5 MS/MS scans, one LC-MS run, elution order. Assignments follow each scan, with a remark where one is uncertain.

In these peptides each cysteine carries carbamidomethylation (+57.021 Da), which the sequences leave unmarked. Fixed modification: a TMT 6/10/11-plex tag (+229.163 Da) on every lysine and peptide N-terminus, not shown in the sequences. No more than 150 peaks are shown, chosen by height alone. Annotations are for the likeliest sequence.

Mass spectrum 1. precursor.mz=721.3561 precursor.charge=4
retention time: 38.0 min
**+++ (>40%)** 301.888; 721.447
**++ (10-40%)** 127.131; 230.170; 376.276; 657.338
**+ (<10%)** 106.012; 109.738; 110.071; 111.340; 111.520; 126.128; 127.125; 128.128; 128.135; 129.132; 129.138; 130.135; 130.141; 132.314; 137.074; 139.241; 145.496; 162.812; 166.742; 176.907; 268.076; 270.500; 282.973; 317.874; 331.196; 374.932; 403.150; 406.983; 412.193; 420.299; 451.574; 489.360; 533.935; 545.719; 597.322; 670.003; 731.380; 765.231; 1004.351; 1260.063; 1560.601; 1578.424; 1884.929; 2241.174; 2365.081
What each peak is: none
Putative peptide: no peptide assigned

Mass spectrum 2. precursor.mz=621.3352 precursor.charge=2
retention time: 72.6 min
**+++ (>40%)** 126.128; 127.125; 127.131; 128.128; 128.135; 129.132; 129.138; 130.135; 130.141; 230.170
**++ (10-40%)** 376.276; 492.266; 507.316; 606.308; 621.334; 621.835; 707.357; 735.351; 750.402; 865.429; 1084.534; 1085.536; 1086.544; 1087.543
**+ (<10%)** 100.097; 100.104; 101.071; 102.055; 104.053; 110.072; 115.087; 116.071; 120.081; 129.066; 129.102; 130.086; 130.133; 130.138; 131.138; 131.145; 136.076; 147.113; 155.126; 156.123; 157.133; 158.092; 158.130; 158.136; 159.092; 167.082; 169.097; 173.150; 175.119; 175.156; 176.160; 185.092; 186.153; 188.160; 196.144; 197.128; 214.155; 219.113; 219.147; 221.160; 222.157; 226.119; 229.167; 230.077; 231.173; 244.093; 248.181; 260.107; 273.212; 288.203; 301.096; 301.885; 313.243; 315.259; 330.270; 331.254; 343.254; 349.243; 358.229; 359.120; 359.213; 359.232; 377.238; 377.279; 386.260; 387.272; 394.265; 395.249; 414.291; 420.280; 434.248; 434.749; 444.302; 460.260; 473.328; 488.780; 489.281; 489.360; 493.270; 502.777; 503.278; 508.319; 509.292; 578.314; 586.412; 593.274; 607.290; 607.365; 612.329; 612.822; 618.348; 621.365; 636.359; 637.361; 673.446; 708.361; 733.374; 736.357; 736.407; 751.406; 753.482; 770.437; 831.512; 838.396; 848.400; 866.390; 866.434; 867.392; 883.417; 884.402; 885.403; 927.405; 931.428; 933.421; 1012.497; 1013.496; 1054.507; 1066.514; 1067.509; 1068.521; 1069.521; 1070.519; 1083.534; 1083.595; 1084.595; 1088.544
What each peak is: none
Putative peptide: unidentified

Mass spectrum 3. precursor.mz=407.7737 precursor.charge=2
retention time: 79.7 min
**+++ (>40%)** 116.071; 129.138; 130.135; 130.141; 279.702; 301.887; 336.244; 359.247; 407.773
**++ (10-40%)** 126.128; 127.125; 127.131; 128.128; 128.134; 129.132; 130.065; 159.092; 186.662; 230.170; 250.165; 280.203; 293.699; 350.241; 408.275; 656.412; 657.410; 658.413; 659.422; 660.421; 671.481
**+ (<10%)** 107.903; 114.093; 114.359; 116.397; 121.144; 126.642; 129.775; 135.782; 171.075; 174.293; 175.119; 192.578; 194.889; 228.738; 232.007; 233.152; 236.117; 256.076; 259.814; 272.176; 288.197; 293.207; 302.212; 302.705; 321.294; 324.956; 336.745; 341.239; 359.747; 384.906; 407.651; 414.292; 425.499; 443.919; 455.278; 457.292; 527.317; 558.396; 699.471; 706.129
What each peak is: none
Putative peptide: not identified

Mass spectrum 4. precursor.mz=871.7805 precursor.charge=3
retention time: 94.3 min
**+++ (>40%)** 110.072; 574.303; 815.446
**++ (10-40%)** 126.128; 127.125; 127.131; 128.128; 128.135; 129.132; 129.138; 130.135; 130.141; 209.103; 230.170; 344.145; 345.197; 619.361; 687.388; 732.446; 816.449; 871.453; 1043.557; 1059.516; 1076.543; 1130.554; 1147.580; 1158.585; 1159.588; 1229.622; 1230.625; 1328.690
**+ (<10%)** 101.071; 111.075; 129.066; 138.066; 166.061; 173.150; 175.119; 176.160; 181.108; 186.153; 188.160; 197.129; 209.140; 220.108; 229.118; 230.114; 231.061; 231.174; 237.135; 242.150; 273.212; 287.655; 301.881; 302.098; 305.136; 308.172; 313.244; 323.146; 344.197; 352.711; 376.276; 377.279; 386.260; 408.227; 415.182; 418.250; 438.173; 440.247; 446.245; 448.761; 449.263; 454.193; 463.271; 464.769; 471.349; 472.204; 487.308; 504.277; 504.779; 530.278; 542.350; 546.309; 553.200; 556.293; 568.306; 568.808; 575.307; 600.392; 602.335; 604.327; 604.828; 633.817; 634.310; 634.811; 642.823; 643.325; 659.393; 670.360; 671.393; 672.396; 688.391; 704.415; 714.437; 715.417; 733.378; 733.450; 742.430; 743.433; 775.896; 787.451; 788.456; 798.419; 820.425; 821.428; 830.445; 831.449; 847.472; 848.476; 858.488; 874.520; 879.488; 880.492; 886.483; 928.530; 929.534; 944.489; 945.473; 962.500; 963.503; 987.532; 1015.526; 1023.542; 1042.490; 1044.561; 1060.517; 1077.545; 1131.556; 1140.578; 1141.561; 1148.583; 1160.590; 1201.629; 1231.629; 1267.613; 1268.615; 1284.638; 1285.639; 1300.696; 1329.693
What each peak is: none
Putative peptide: unknown

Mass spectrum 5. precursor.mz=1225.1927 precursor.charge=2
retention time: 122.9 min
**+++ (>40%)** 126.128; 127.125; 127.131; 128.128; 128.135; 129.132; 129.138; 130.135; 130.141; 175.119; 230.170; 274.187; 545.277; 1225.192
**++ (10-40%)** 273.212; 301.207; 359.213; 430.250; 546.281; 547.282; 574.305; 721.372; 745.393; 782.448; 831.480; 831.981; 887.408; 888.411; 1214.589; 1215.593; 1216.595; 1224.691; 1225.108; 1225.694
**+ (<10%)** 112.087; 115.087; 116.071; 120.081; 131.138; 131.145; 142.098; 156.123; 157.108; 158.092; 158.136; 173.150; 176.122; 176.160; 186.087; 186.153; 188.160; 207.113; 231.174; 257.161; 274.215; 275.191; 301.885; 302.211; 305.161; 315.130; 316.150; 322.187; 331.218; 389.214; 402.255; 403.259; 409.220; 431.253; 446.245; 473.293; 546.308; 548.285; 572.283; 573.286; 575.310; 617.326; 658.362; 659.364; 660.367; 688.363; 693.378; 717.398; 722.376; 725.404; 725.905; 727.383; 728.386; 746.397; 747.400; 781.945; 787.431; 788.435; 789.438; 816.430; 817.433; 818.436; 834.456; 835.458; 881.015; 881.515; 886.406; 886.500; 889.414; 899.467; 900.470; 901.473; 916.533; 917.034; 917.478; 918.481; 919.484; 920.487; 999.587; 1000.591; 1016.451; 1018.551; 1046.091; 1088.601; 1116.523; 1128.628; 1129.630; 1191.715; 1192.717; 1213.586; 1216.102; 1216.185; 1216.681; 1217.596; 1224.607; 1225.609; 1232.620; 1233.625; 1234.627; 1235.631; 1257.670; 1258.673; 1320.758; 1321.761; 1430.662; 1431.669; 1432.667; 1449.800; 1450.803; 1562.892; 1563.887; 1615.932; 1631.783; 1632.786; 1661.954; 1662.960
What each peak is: none
Putative peptide: unassigned

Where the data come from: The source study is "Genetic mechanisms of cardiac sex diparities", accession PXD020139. Derived from Mus musculus. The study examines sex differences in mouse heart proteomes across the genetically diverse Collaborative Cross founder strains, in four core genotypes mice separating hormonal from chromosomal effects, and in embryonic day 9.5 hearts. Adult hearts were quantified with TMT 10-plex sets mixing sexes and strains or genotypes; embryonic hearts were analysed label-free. Hearts lysed with or without subcellular fractionation, reduced (TCEP), alkylated (CAM), methanol/chloroform precipitated, trypsin digested, TMT 10-plex labelled (adult) or label-free (e9.5), StageTip or high-pH reversed-phase fractionated into 10 fractions, LC-MS/MS on Q Exactive HF. Recorded for this sample: material: heart; mixed conditions: sexes and strains or genotypes in one TMT set; fraction: 3. Enzyme used for proteolysis: trypsin. Acquired on Q Exactive HF with HCD.